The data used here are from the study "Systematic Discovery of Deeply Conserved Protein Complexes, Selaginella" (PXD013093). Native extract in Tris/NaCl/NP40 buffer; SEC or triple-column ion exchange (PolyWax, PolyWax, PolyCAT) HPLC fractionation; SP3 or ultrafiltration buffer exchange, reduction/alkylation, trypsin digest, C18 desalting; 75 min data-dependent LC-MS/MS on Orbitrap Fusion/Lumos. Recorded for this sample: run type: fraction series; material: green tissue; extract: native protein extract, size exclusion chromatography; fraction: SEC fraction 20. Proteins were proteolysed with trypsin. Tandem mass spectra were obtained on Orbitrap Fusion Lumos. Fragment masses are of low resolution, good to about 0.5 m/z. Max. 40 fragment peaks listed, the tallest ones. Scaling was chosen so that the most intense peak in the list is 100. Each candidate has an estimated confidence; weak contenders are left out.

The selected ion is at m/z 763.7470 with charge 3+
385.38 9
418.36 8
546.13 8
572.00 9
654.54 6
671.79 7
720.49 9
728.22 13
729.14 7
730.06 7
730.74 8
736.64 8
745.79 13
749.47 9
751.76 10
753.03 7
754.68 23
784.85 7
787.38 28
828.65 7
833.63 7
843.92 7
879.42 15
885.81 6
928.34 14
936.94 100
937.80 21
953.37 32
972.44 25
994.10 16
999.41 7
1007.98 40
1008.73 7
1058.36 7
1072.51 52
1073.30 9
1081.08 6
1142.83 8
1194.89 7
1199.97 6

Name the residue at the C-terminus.
K = lysine.

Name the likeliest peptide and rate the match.
RLDYLVSSRPTAVNLADAAEK, probability 95%

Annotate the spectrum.
385.38 (b3); 418.36 (y4); 546.13 (b9++); 730.06 (b13++); 787.38 (b14++); 879.42 (b16++); 936.94 (b17++); 953.37 (y18++); 972.44 (b18++); 1007.98 (b19++); 1072.51 (b20++ or b9-H2O)